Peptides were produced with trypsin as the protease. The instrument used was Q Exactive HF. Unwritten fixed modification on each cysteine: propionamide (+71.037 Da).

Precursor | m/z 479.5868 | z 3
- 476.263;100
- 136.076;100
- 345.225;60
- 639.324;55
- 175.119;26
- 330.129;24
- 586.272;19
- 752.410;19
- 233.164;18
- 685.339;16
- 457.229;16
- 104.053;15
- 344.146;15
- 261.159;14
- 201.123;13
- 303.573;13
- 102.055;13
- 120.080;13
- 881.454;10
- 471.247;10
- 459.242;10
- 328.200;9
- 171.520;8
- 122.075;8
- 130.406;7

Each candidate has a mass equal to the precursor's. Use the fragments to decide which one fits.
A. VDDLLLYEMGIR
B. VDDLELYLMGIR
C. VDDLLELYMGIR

C: VDDLLELYMGIR. A count of matched b and y ions gives 5 for A, 6 for B and 8 for C.

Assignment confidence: 99%
Explained peaks:
476.263,y4
136.076,Imm-Y
345.225,y3
639.324,y5
175.119,y1
330.129,b3
752.410,y6
685.339,b6
457.229,DDLL internal
104.053,Imm-M
344.146,DDL internal
102.055,Imm-E
881.454,y7
471.247,DLLE internal
459.242,y4-NH3
328.200,y3-NH3